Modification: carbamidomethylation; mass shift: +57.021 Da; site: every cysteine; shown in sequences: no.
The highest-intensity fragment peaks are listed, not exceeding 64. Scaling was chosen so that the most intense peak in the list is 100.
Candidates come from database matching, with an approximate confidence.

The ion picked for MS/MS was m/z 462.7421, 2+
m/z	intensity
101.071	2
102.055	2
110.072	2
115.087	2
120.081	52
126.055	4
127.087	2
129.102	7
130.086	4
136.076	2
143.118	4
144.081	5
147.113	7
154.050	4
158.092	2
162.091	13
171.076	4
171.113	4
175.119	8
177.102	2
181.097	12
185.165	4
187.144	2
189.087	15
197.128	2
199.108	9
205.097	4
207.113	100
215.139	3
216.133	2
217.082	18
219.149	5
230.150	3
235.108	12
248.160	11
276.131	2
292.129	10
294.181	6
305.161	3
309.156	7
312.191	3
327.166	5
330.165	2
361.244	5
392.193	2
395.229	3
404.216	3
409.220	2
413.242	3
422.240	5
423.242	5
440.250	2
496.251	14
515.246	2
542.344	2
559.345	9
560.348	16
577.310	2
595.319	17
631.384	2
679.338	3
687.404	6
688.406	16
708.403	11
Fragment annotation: 175.119 is y1; 409.220 is y3; 496.251 is y4; 595.319 is y5; 708.403 is y6; 217.082 is b2; 330.165 is b3; 158.092 is y1-NH3; 305.161 is y2-NH3; 392.193 is y3-NH3; 577.310 is y5-H2O; 189.087 is a2; 102.055 is imm(E); 120.081 is imm(F)
Suggested sequence: SEIVSSFR
Posterior probability: 99%
Chemical formula: C40H65N11O14 | Precursor mass error: -1.7 ppm | Cleavages seen: 5 of 7 | Observed mass: 923.470 Da | Order not fixed by the main ion series: S1-E2, S6-F7
Another precursor seems to contribute: SFGAPTITK/2 at m/z 461.26, with 147.113 is y1; 235.108 is b2; 248.160 is y2; 292.129 is b3; 361.244 is y3; 559.345 is y5; 687.404 is y7

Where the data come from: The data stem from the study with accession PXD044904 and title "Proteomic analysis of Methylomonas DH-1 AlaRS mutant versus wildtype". Species of origin: Methylomonas sp. The sample: strain: DH-1; material: cells; medium: nitrate mineral salts medium with 20% methane. Digest: trypsin. Recorded with HCD fragmentation (instrument: Q Exactive Plus).